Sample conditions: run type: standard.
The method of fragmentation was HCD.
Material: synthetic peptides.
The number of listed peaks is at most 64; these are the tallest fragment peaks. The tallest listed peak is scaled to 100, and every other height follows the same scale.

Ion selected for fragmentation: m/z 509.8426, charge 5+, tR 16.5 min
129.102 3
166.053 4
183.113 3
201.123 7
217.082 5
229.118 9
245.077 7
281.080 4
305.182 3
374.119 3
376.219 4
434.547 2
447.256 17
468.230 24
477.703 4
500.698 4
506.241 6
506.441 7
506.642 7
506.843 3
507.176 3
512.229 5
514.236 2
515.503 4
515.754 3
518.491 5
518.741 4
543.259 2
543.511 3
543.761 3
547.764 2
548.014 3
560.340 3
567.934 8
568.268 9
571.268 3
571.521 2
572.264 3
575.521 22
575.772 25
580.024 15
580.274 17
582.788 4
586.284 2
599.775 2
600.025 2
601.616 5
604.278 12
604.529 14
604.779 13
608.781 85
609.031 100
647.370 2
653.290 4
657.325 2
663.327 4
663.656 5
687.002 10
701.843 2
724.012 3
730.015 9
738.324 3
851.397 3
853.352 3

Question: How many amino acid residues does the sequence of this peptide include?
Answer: It contains 24 residues.

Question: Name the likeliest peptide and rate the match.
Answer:
1) LDEEAGKTPSDTHNKDC[Carbamidomethyl]SIAATGK (confidence 99%)

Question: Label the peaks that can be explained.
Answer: y(1)-H2O at 129.102 | a(2) at 201.123 | b(2) at 229.118 | y(3) at 305.182 | int(DEE) at 374.119 | y(4) at 376.219 | y(12)^3 at 434.547 | y(5) at 447.256 | y(13)^3 at 468.230 | precursor-H2O^5 at 506.241 | precursor-NH3^5 at 506.441 | precursor-NH3^5 13C at 506.642 | precursor-NH3^5 13C2 at 506.843 | y(6) at 560.340 | y(16)^3 at 567.934 | y(16)^3 13C at 568.268 | b(11)^2 at 572.264 | y(11)^2 at 582.788 | y(17)^3 at 601.616 | y(7) at 647.370 | y(19)^3 at 663.327 | y(19)^3 13C at 663.656 | y(20)^3 at 687.002 | y(13)^2 at 701.843 | y(21)^3 at 730.015 | y(16)^2 at 851.397

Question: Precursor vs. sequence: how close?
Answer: Error +0.2 ppm vs. calculated m/z 509.8425.